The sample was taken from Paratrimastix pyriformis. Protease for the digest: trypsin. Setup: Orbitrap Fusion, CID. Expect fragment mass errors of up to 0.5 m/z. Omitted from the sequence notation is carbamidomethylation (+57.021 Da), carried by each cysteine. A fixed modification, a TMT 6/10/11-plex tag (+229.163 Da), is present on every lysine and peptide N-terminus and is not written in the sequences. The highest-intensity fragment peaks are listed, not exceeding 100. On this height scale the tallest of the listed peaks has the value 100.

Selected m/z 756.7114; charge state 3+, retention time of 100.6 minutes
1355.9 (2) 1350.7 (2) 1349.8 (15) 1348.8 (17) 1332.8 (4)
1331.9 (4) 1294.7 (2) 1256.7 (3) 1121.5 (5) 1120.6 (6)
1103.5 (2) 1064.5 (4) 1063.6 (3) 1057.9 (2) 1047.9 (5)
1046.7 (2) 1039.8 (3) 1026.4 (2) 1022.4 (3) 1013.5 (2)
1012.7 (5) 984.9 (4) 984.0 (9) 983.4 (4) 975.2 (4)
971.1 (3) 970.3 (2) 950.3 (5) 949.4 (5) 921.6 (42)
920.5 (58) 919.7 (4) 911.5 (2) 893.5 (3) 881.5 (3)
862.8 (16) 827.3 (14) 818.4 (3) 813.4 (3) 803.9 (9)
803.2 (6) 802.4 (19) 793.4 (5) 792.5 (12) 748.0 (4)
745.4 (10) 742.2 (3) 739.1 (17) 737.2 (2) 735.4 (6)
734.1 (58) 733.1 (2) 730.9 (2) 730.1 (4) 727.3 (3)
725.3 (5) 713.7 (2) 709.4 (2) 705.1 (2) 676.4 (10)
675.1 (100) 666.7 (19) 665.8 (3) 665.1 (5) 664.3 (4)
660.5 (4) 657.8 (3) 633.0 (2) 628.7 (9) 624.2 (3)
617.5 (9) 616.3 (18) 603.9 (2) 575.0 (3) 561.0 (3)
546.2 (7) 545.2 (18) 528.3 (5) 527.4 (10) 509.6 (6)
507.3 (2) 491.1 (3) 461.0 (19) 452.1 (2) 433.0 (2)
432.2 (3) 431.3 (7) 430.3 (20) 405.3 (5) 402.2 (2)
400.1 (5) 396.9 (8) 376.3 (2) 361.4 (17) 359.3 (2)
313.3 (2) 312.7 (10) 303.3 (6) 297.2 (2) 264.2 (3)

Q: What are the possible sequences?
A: EAPPPAQPMGNFWANQQR [confident, 99%]

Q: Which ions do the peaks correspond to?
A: y2 = 303.3, b4^2+ = 312.7, b1 = 359.3, b5^2+ = 361.4, b2 = 430.3, b7^2+ = 461.0, b3 = 527.4, y4 = 545.2, y4 isotope = 546.2, y9^2+ = 561.0, y5 = 616.3, y11^2+ = 675.1, b12^2+ = 734.1, y12^2+ = 739.1, b6 = 792.5, b6 isotope = 793.4, y6 = 802.4, y6 isotope = 803.2, b13^2+ = 827.3, b7 = 920.5, b7 isotope = 921.6, y8 = 1063.6, y9 = 1120.6, y11 = 1348.8, y11 isotope = 1349.8

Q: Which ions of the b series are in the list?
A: b1, b2, b3, b4, b5, b6, b7, b12 and b13.